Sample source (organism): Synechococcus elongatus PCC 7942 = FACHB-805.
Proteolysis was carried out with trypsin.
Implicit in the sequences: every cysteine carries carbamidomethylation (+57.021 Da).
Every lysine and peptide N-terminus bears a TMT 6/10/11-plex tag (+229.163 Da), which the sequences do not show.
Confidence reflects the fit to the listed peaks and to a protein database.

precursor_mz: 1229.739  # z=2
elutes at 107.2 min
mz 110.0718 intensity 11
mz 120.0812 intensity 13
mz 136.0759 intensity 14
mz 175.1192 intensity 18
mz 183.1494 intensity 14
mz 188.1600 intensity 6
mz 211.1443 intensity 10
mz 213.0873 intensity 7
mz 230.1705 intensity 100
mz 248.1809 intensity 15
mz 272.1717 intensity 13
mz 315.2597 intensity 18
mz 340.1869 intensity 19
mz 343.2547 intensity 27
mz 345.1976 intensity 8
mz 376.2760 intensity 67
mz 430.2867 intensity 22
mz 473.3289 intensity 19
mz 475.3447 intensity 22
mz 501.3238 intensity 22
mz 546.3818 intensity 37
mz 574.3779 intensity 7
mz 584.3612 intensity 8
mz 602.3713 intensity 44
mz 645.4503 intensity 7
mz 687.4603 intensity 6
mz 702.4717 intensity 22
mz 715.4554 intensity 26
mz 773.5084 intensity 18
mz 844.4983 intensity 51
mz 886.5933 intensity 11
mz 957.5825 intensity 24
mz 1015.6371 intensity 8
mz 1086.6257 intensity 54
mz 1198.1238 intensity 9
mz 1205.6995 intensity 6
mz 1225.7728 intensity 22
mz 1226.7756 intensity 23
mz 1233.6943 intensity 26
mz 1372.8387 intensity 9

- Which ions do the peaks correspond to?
  imm. F = 120.0812 | internal PI-CO = 183.1494 | internal PI = 211.1443 | tag ion = 230.1705 | a_1 = 315.2597 | internal PIE = 340.1869 | b_1 = 343.2547 | y_1 = 376.2760 | b_2 = 430.2867 | a_3 = 473.3289 | y_2 = 475.3447 | b_3 = 501.3238 | y_3 = 546.3818 | a_4 = 574.3779 | b_4-H2O = 584.3612 | b_4 = 602.3713 | y_4 = 645.4503 | a_5 = 687.4603 | y_5 = 702.4717 | b_5 = 715.4554 | y_6 = 773.5084 | b_6 = 844.4983 | y_7 = 886.5933 | b_7 = 957.5825 | y_8 = 1015.6371 | b_8 = 1086.6257 | a_9 = 1205.6995 | y_10 = 1225.7728 | y_10 isotope = 1226.7756 | b_9 = 1233.6943 | y_11 = 1372.8387

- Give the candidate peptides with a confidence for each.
  1. LSATIELEFPIEIAGVAVK | 99%

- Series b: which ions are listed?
  b1, b2, b3, b4, b5, b6, b7, b8 and b9.

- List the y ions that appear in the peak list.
  y1, y2, y3, y4, y5, y6, y7, y8, y10 and y11.

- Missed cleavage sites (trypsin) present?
  No.